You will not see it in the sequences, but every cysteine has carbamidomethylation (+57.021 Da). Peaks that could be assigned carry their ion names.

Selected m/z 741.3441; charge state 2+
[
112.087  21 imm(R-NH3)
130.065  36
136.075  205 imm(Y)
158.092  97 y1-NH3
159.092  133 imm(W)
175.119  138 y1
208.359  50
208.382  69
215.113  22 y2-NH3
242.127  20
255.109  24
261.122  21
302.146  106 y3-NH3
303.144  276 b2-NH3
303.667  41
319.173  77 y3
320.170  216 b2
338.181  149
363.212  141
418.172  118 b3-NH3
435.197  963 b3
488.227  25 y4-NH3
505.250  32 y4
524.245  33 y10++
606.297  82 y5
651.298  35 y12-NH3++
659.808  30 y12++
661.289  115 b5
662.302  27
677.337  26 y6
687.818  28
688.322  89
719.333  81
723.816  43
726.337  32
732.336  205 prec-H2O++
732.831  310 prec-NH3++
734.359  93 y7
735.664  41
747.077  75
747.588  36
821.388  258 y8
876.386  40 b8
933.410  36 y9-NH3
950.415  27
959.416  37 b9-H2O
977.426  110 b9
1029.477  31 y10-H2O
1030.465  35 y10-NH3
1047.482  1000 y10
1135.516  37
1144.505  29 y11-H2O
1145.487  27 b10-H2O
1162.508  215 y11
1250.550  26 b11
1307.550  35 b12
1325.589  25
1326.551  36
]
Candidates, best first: {"YRDPESGATWSGR": "very strong"}
Mods: none
Chemical formula: C63H92N20O22
Theoretical neutral mass: 1480.6695 Da
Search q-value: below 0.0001
Precursor neutral mass: 1480.674 Da
Order not shown by the fragments: P4-E5

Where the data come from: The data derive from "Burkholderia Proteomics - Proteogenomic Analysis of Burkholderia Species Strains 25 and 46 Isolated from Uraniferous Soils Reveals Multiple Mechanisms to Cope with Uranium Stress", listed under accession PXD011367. The origin of the sample is Burkholderia sp. H5.7(2011). The sample: strain: SRS-46; genome: SAMN08567954; material: cells; treatment: uranyl nitrate; dose: 1000 µM uranium; time: 1 day; medium: 4 M medium with 0.04% yeast extract. The peptides result from digestion with trypsin. Tandem mass spectra were obtained on Q Exactive.